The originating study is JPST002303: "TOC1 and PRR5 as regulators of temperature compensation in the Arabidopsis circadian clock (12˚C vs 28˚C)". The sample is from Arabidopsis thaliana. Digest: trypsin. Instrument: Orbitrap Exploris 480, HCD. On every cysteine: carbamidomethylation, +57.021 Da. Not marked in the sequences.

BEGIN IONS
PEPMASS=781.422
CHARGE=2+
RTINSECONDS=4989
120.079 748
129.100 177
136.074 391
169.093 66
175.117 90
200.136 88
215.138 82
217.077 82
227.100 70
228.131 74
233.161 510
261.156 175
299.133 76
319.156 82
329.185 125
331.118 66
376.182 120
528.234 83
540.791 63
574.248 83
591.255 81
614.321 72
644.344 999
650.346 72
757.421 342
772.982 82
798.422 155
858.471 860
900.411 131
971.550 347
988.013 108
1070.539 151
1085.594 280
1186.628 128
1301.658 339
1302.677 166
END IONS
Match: FLDTNLTIPFAGPR
Confidence: very strong
Chemical formula: C73H112N18O20; Calculated mass: 1560.8300 Da; Backbone bonds with an ion: 9 of 13; Order not shown by the fragments: F1-L2, P9-A11, G12-P13
Marked peaks: 120.079 is imm. F, 175.117 is y1, 200.136 is int NL-CO, 215.138 is int LT, 217.077 is int DT, 228.131 is int NL, 233.161 is a2, 261.156 is b2, 329.185 is y3, 331.118 is int DTN, 376.182 is b3, 574.248 is b5-NH3, 644.344 is y6, 757.421 is y7, 858.471 is y8, 971.550 is y9, 1085.594 is y10, 1186.628 is y11, 1301.658 is y12